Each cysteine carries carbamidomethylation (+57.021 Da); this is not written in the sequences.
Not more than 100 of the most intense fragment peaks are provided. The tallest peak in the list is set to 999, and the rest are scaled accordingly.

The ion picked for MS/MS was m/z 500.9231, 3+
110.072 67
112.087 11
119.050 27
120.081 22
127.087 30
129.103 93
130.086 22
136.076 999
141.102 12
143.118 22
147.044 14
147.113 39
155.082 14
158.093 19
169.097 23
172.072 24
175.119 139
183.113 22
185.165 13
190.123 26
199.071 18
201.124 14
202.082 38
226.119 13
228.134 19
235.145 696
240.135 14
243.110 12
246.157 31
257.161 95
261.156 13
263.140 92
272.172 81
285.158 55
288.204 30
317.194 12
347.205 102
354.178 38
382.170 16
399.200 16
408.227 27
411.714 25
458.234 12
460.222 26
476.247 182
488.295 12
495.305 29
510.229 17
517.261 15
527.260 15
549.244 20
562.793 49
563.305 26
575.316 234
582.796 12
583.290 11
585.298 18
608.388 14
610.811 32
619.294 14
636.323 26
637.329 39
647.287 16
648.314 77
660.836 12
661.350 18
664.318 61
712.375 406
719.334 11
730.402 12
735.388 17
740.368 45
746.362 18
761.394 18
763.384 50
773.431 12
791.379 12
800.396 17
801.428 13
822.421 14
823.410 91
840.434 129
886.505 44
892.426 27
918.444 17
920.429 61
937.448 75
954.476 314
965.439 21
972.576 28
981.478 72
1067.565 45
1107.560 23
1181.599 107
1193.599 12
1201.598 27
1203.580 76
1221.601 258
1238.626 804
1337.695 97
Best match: YVGGGLNQHVETAR (almost certain)
Formula: C64H101N21O21
Calculated monoisotopic mass: 1499.7481 Da
Precursor error: -0.4 ppm
Backbone bonds with an ion: 13 of 13
Protein match: tRNA sulfurtransferase (thiI, A0AAW6S5Y5)
Location: 127-140
Taxon: Enterobacter cloacae
Observed mass: 1499.747 Da
Order taken from the database: none
Identified fragments: 110.072 immonium H, 112.087 immonium R-NH3, 136.076 immonium Y, 158.093 y1-NH3, 172.072 int. GGG, 175.119 y1, 228.134 int. LN, 235.145 a2, 243.110 int. NQ, 246.157 y2, 263.140 b2, 285.158 int. GLN, 347.205 y3, 411.714 y7-H2O^2, 458.234 y4-H2O, 476.247 y4, 562.793 y10^2, 575.316 y5, 582.796 y11-NH3^2, 610.811 y12-H2O^2, 660.836 y13-NH3^2, 712.375 y6, 822.421 y7-H2O, 823.410 y7-NH3, 840.434 y7, 937.448 y8-NH3, 954.476 y8, 1067.565 y9, 1107.560 y10-NH3, 1181.599 y11, 1221.601 y12-NH3, 1238.626 y12, 1337.695 y13

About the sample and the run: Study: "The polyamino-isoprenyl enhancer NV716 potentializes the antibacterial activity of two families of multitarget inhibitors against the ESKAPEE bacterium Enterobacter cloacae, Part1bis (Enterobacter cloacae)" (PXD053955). The sample was taken from Enterobacter cloacae. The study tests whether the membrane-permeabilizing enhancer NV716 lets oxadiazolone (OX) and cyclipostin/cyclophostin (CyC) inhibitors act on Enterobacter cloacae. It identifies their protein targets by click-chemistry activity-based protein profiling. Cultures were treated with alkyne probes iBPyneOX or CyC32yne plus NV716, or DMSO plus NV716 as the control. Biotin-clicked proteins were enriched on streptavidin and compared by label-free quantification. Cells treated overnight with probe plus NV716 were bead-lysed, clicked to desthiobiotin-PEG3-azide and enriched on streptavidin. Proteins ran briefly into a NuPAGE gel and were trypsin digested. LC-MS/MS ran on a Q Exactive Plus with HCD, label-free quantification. Conditions of this sample: strain: ATCC 23355; material: cell lysate; extract: streptavidin enrichment of click-labelled proteins. Proteolysis was carried out with trypsin. Instrument | Q Exactive Plus. Where isotope peaks gave a fragment's charge, it was converted to its singly charged m/z.